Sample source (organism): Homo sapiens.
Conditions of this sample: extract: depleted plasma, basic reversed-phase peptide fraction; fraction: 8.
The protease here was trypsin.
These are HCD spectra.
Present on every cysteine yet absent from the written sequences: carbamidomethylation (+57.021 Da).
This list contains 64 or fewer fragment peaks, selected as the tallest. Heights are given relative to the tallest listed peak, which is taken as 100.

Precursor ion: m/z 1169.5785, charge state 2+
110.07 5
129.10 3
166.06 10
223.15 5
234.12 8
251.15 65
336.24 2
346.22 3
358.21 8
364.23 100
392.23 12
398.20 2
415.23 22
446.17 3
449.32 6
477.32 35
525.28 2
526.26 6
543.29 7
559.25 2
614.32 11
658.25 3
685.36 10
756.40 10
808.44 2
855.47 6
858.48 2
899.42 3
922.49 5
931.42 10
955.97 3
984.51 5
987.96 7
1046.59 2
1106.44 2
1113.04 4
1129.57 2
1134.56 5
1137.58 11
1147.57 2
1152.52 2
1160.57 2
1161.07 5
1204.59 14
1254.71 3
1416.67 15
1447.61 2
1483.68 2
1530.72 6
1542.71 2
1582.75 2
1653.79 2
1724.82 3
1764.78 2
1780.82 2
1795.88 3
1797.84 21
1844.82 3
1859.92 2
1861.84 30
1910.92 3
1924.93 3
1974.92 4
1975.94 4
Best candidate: IHILPSM[Oxidation]NPDGYEVAAAQGPNK
Conf.: secure
Other candidates: none close
Elemental formula: C102H160N28O33S
Monoisotopic mass: 2337.1423 Da
Mass error: +0.0 ppm
Bonds covered: 17 of 21
Organism: Homo sapiens
Residues whose order the peaks leave open: S6-M7, P9-D10, P20-K22
Assignments:
  358.21 y3
  415.23 y4
  543.29 y5
  614.32 y6
  685.36 y7
  756.40 y8
  855.47 y9
  984.51 y10
  1147.57 y11
  1204.59 y12
  1416.67 y14
  1530.72 y15
  1764.78 y17
  1861.84 y18
  931.42 y18(2+)
  1974.92 y19
  987.96 y19(2+)
  1113.04 y21(2+)
  251.15 b2
  364.23 b3
  477.32 b4
  808.44 b7
  922.49 b8
  1134.56 b10
  1483.68 b13
  1582.75 b14
  1653.79 b15
  1724.82 b16
  129.10 y1-H2O
  398.20 y4-NH3
  526.26 y5-NH3
  1129.57 y11-H2O
  1797.84 y18-CH4SO
  1844.82 y18-NH3
  899.42 y18-CH4SO(2+)
  1910.92 y19-CH4SO
  955.97 y19-CH4SO(2+)
  346.22 b3-H2O
  858.48 b8-CH4SO
  1859.92 b18-CH4SO
  223.15 a2
  336.24 a3
  449.32 a4
  1137.58 precursor-CH4SO(2+)
  1160.57 precursor-H2O(2+)
  1161.07 precursor-NH3(2+)
  446.17 internal PSM[Oxidation]N
  658.25 internal PSM[Oxidation]NPD
  110.07 H immonium